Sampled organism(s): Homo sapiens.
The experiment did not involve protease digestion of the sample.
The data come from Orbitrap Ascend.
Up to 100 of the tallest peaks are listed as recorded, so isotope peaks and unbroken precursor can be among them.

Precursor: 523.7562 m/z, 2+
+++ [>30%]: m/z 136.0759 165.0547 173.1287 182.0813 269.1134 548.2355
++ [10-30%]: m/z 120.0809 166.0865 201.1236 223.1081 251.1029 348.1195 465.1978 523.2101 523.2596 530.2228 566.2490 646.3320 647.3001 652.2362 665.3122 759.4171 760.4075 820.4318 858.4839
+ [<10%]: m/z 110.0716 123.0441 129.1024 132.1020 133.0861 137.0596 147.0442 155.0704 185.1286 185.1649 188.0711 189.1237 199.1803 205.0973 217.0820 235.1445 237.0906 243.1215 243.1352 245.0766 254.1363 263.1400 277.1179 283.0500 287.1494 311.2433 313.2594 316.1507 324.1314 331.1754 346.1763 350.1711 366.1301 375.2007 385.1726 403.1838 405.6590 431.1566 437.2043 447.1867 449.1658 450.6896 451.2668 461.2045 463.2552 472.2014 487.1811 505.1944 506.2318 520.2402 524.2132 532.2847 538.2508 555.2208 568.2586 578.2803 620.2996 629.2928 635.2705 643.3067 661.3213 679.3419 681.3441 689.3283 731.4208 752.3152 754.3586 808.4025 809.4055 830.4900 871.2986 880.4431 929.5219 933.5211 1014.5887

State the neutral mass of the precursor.
The expression (m/z − 1.00728) × 2 evaluates to 1045.498 Da.

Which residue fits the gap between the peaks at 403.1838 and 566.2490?
The match is tyrosine (Y): gap 163.0652, residue mass 163.0633.

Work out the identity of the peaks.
[(182.0813, "y1"), (269.1134, "y2"), (201.1236, "b2"), (316.1507, "b3"), (403.1838, "b4"), (566.2490, "b5"), (665.3122, "b6"), (251.1029, "y2-H2O"), (463.2552, "y4-H2O"), (385.1726, "b4-H2O"), (548.2355, "b5-H2O"), (647.3001, "b6-H2O"), (173.1287, "a2"), (538.2508, "a5"), (235.1445, "int. YV-CO"), (263.1400, "int. YV"), (348.1195, "int. DSY-H2O"), (350.1711, "int. SYV"), (366.1301, "int. DSY"), (465.1978, "int. VDSY"), (136.0759, "imm(Y)")]

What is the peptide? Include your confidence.
TVDSYVISY
Reliability: confident

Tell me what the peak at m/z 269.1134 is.
That peak, m/z 269.1134, is y2: the last 2 residues (SY), charge 1+.